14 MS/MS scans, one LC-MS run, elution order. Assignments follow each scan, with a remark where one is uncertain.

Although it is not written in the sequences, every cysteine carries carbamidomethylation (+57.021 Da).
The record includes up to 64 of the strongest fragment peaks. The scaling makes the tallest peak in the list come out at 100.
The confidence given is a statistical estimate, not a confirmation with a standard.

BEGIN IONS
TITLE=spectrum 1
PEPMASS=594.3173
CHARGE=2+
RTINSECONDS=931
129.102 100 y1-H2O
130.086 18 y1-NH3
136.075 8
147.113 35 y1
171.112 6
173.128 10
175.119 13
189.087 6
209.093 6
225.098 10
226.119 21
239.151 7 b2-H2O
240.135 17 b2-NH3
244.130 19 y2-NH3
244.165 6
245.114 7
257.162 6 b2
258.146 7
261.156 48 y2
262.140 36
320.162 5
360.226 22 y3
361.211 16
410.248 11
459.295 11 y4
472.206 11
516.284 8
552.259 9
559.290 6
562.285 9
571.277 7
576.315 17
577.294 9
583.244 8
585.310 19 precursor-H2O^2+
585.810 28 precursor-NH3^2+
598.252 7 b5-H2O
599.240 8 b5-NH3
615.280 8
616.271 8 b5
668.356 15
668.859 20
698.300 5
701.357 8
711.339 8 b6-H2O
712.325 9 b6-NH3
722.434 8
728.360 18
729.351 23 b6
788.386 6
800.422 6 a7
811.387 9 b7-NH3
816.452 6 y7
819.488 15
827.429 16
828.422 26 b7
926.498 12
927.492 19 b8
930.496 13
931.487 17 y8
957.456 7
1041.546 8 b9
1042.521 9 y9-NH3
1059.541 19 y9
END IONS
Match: KQDEN[+0.9840]IVVNK
Confidence in the match: 55%
Alternatives: KQDENIVVN[+0.9840]K - 35%
The fragments leave the site open.

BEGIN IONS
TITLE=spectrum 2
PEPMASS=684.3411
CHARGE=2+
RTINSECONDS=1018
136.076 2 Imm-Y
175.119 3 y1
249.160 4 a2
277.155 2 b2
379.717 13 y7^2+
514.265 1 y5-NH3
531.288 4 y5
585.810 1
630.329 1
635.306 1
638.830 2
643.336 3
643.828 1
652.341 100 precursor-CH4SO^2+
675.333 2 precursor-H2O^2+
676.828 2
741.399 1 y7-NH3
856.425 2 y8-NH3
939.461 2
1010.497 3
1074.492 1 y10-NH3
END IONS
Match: YLAM[+15.9949]N[+0.9840]ARPTASR
Confidence in the match: 90%
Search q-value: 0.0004
From protein: Protein RETICULATA-RELATED 1, chloroplastic (KIW84_056920, A0A9D5ALS9)
Location: 213-224

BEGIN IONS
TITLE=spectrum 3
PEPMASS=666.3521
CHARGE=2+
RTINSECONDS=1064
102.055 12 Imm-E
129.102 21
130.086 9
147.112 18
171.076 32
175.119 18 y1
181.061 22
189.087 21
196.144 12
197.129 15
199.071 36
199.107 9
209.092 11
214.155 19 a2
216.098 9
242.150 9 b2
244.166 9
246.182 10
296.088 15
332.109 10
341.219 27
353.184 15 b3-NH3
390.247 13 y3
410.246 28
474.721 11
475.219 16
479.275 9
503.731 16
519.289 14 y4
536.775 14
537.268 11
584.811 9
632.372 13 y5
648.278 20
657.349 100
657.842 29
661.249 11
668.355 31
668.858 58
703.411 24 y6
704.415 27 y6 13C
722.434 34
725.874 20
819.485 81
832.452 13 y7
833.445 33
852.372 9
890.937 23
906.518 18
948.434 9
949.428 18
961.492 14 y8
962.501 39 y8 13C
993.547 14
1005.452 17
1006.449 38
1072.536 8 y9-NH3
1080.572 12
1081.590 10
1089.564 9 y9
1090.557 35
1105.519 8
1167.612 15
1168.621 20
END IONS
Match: QLQEEAIESKR with an M+1 precursor
Confidence in the match: 98%
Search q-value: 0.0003
From protein: GYF domain-containing protein (KIW84_076767, A0A9D4VXE0)
Location: 365-375

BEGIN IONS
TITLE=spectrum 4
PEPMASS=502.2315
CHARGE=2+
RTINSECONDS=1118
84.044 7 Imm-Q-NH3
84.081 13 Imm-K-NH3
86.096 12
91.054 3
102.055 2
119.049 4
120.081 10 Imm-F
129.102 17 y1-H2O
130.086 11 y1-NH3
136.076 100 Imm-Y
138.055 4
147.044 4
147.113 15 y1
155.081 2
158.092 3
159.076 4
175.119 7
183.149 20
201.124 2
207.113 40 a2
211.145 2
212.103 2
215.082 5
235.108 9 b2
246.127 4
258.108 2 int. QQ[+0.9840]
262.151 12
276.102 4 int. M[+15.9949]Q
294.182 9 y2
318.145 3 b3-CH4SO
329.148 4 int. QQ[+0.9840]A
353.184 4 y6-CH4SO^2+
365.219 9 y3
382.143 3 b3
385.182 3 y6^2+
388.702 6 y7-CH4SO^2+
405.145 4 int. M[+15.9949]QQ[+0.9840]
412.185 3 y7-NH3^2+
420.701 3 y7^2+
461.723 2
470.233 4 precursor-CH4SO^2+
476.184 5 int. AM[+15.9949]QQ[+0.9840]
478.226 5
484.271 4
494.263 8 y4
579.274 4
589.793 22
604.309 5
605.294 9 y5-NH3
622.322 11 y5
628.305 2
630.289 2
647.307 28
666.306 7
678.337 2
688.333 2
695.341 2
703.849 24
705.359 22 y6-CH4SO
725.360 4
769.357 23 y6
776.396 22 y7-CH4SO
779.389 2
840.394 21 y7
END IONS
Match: YAM[+15.9949]QQ[+0.9840]AFK
Confidence in the match: 98%
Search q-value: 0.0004

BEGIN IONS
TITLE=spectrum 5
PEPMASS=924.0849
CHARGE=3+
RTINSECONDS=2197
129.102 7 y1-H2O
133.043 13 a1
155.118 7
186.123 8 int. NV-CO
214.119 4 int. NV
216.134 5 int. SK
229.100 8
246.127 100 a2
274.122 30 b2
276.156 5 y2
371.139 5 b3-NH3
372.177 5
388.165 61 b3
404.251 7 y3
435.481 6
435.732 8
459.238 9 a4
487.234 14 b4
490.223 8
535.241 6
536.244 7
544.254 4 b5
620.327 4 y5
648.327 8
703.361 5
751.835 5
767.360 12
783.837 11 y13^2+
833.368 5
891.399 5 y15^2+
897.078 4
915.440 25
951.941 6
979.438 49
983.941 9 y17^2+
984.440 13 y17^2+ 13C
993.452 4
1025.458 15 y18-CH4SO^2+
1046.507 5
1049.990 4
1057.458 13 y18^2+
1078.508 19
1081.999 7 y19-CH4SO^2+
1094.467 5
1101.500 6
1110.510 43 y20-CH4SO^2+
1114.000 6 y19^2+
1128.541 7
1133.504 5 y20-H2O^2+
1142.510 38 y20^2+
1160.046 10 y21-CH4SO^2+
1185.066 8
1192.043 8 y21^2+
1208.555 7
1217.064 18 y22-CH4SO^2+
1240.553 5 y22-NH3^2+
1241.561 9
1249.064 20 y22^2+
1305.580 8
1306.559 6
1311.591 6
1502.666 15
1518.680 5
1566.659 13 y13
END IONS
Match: CINVGLM[+15.9949]GQSKPVEM[+31.9898]DPDMSEKEK
Confidence in the match: 25%
Alternatives: CINVGLM[+15.9949]GQSKPVEMDPDM[+31.9898]SEKEK - 15%; anything else - 60%
The fragments leave the site open.

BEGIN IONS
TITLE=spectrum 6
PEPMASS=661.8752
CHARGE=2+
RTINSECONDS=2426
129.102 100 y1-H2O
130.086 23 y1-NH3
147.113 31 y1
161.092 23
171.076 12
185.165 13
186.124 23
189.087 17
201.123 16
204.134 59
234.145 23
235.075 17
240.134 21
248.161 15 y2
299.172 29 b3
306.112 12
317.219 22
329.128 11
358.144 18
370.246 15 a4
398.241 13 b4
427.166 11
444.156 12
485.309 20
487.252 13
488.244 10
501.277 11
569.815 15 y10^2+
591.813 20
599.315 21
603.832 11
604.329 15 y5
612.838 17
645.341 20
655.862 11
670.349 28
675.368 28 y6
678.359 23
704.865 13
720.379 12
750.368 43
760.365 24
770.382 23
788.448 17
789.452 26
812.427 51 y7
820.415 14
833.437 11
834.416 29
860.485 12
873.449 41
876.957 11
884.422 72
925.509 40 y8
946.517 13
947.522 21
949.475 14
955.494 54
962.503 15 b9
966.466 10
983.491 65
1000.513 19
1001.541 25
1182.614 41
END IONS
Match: LANVLHANQ[+0.9840]LTK
Confidence in the match: 60%
Alternatives: LANVLHAN[+0.9840]QLTK - 35%
The fragments leave the site open.

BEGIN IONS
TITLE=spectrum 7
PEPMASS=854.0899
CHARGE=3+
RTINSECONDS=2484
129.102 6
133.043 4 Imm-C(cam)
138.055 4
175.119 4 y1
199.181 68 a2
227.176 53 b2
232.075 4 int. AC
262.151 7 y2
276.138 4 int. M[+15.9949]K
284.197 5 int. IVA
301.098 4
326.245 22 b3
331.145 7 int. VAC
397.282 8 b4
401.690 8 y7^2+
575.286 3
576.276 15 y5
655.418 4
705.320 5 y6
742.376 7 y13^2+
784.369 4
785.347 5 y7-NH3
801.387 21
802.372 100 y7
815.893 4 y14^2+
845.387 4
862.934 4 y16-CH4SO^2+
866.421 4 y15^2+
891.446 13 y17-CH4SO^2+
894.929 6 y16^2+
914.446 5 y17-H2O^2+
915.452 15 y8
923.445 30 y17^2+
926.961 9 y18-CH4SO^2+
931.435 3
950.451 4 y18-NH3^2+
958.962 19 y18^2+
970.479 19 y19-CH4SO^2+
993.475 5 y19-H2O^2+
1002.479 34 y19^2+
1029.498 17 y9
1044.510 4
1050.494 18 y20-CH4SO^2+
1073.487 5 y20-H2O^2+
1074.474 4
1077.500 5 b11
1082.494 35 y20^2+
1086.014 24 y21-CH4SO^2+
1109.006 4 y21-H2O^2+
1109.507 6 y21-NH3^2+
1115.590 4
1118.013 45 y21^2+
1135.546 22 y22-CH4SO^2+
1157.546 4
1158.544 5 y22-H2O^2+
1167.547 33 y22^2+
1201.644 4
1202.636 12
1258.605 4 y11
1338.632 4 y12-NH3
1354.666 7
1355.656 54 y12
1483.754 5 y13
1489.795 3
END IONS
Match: IIVACSAGGTM[+15.9949]KPTQNLPEGQQ[+0.9840]SR
Confidence in the match: 55%
Alternatives: IIVACSAGGTM[+15.9949]KPTQNLPEGQ[+0.9840]QSR - 40%
The fragments leave the site open.
From protein: Rhodanese domain-containing protein (KIW84_052314, A0A9D4WPK6)
Location: 174-197

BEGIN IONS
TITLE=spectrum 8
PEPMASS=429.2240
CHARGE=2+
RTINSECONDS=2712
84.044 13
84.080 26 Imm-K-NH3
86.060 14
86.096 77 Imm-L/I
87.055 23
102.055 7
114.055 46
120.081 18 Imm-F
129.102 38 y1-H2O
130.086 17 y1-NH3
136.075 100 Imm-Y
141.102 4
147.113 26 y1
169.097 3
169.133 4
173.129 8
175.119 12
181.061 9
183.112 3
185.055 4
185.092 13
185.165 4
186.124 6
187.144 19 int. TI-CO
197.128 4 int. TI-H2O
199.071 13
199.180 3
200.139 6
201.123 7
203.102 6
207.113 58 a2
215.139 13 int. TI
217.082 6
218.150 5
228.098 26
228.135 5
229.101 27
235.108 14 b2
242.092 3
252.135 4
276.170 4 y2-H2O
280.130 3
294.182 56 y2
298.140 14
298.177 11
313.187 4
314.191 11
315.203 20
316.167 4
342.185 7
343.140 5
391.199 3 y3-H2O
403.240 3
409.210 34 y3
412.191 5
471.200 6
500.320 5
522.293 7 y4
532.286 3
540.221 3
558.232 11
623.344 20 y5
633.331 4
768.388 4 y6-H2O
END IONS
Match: AYTIN[+0.9840]FK
Confidence in the match: 99%
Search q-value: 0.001
From protein: Uncharacterized protein (KIW84_013052, A0A9D5GXH4)
Location: 57-63

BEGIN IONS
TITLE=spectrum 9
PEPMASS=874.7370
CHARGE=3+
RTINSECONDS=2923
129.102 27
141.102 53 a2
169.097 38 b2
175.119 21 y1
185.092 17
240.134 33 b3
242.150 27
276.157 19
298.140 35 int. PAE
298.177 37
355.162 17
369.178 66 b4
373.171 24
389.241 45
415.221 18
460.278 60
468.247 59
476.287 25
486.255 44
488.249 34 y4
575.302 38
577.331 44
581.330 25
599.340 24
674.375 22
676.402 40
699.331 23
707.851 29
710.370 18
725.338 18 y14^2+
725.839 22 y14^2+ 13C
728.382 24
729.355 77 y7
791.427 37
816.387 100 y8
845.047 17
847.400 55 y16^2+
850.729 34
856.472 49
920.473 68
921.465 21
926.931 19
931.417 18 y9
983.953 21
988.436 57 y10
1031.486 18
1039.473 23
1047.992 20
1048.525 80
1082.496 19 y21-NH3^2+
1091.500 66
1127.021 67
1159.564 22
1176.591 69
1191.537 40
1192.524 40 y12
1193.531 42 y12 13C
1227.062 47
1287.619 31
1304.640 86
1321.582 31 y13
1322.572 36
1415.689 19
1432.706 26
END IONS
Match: APAEASQNGTPFKQ[+0.9840]GFGDSPGSPSER with an M+2 precursor
Confidence in the match: 90%
From protein: Protein TIC 40, chloroplastic (KIW84_054168, A0A9D4WSE0)
Location: 257-282

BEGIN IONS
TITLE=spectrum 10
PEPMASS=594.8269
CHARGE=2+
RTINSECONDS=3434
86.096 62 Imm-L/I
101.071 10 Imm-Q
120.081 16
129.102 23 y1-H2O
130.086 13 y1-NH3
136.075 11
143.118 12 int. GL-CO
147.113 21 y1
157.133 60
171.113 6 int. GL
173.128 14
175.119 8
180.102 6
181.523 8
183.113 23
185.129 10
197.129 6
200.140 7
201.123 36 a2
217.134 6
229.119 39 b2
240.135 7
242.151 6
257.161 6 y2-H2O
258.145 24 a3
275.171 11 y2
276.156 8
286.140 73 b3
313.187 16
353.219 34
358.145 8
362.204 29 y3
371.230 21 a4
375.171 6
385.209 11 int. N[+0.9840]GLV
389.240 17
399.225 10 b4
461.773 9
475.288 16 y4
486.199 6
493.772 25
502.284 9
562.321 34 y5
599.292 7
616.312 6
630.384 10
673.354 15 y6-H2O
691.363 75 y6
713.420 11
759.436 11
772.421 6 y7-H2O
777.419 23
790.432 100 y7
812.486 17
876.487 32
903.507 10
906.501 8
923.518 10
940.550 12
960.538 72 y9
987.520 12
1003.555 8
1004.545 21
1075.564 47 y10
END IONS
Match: IN[+0.9840]GLVESLSQK
Confidence in the match: 99%
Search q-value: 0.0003
From protein: ABC transporter G member 7 (KIW84_065945, A0A9D5A819)
Location: 438-448

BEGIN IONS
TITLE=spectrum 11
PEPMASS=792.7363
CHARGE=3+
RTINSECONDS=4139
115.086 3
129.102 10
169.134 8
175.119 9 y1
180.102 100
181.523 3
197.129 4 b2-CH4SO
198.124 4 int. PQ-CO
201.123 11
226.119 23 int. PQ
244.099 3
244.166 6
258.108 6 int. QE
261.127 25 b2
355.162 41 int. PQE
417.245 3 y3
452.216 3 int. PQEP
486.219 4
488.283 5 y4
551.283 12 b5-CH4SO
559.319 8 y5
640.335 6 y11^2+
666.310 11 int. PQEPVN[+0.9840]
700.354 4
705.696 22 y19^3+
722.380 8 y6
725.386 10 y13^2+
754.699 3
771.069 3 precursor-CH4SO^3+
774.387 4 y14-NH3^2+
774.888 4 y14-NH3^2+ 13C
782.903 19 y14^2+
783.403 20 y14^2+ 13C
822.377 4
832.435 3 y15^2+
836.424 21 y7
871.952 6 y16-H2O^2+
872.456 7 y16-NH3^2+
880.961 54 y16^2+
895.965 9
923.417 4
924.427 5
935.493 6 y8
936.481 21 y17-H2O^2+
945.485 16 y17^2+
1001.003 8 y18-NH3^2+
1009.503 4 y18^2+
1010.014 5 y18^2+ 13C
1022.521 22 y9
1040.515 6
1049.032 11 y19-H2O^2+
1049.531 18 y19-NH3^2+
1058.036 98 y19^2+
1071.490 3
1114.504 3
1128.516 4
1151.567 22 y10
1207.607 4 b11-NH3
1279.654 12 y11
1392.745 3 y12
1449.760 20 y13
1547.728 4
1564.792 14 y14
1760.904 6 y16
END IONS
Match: IM[+15.9949]PQEPVN[+0.9840]GLKESVNYAALER with an M+1 precursor
Confidence in the match: 90%
From protein: Beta-glucosidase-like sfr2 (KIW84_040807, A0A9D4X830)
Location: 202-222

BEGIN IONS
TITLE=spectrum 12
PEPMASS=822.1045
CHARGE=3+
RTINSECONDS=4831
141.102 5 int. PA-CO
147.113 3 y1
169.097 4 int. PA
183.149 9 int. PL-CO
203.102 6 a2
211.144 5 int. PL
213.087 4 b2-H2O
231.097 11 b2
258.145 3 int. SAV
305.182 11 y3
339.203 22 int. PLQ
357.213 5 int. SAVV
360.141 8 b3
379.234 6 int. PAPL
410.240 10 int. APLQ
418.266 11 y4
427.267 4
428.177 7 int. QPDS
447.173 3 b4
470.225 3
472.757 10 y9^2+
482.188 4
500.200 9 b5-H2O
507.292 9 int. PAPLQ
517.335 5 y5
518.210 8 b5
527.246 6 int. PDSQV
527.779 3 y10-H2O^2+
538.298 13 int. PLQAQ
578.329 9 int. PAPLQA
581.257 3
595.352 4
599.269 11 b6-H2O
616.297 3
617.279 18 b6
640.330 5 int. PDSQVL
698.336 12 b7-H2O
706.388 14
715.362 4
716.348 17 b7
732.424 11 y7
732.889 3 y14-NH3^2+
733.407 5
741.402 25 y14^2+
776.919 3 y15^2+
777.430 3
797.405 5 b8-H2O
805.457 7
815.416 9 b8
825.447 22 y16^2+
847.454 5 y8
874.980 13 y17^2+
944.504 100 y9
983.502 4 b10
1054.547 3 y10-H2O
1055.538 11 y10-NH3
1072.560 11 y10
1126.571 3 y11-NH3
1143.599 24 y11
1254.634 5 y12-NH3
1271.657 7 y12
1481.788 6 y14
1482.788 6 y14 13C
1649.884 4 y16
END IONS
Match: TEQ[+0.9840]SAVVVPAPLQAQPDSQVLSAK
Confidence in the match: 99%
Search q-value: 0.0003
From protein: Uncharacterized protein (KIW84_064789, A0A9D4WFA7)
Location: 102-125

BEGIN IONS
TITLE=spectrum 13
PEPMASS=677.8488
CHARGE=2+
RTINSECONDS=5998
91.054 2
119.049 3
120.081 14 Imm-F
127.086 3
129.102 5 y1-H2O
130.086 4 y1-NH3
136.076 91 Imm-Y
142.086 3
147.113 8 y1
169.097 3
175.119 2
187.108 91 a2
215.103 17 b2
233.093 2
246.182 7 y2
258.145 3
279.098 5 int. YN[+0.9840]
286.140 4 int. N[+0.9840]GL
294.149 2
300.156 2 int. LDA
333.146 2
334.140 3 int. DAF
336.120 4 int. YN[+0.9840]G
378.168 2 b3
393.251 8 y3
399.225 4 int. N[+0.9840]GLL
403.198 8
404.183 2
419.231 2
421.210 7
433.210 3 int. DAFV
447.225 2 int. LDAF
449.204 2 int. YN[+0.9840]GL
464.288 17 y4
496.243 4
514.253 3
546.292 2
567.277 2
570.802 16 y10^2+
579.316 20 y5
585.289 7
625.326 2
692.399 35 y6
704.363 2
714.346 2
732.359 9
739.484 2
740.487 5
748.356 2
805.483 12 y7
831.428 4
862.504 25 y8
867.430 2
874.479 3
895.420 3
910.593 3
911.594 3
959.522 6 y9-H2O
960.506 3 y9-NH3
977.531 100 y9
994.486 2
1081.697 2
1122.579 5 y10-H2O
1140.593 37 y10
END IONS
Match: DVYN[+0.9840]GLLDAFVK
Confidence in the match: 99%
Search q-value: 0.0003
From protein: Adenine nucleotide transporter bt1 (KIW84_060801, A0A9D4W3W1)
Location: 260-271

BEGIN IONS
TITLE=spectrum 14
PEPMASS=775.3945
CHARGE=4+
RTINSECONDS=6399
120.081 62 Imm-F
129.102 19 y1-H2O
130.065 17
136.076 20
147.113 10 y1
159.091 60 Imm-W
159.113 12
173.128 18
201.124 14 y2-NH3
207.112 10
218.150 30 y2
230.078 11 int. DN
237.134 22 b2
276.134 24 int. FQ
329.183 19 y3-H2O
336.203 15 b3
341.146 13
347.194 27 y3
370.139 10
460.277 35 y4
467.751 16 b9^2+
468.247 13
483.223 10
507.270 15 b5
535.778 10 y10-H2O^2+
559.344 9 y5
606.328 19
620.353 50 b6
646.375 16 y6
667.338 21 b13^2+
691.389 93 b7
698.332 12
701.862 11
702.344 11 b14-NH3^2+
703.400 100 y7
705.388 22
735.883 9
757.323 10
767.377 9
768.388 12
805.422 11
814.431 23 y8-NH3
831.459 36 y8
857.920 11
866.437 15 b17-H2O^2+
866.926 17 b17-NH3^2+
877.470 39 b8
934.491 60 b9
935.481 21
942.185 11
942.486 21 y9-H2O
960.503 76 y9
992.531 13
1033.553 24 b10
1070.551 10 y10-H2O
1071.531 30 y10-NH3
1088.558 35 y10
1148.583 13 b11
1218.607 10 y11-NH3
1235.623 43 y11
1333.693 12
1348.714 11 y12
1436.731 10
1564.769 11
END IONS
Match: VHVGNLAWGVDNASLESLFQEQGSVIEAK with an M+1 precursor
Confidence in the match: 98%
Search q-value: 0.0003
From protein: RNA-binding protein cp29b (KIW84_061957, A0A9D4W3X4)
Location: 203-231

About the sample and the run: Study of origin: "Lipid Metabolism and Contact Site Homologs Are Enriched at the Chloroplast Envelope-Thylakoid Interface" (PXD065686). The sample was obtained from Lathyrus oleraceus. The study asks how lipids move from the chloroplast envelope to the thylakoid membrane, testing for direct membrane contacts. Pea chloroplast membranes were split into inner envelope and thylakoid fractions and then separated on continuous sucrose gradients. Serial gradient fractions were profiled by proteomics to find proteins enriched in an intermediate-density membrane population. Protein digestion was performed with trypsin. The data come from Orbitrap Eclipse.